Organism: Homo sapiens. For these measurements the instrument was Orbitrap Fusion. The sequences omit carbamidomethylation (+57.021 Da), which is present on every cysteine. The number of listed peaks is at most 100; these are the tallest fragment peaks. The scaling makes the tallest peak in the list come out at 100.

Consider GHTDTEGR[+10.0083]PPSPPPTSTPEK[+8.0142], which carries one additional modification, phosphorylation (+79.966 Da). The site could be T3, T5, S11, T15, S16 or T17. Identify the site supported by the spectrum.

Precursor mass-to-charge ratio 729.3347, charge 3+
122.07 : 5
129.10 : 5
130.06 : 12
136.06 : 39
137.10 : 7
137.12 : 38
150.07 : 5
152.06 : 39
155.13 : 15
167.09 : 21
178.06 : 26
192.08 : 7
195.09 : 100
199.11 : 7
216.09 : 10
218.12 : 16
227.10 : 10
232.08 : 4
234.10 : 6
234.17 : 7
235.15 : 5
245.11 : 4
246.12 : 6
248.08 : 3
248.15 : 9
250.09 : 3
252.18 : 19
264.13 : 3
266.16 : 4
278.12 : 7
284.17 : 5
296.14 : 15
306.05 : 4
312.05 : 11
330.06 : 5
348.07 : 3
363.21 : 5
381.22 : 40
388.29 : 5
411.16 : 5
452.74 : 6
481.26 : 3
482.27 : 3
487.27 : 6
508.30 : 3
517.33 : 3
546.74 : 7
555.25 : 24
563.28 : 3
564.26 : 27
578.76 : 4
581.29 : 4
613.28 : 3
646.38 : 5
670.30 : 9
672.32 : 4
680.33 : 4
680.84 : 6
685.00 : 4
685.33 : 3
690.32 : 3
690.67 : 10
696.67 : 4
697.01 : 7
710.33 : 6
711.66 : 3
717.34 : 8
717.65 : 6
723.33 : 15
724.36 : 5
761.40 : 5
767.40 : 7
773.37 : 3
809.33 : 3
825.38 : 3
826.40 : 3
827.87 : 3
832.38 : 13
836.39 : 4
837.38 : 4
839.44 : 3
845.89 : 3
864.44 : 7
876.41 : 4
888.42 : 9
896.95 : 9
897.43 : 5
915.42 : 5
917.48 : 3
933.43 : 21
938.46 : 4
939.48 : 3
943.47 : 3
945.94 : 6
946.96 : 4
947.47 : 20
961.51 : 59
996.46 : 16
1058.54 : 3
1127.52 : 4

It is S11, and not T15, that fits y9^2 at 481.26, y7 at 767.40 and y9 at 961.51. Compatible with y9^2 at 481.26, y7 at 767.40 and y9 at 961.51: S11. Not compatible: S16. The signal assigned to y11^2 at 613.28 and y14^2 at 773.37 is compatible with S11 and not with T5. Position of the modification: S11. Written out: GHTDTEGR[+10.0083]PPS[+79.9663]PPPTSTPEK[+8.0142].

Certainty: 0.99
Fragment annotation:
ion	m/z
y1	155.13
y2	284.17
y3	381.22
y4	482.27
y7	767.40
y9	961.51
y9^2	481.26
y11^2	613.28
y14^2	773.37
y16^2	888.42
y17^2	945.94
y18^2	996.46
y19^3	710.33
b2	195.09
b3	296.14
b4	411.16
y1-H2O	137.12
y2-H2O	266.16
y3-H2O	363.21
y16-H3PO4^2	839.44
y17-H3PO4^2	896.95
y18-H3PO4^2	947.47
b3-H2O	278.12
b11-H3PO4	1127.52
b11-H3PO4^2	564.26
a2	167.09
precursor-H3PO4^3	696.67
precursor-H2O^3	723.33
int(PT)	199.11
int(PE)	227.10
int(PPPTST)	581.29
precursor-H3PO4^3+i	697.01
y17-H3PO4^2+i	897.43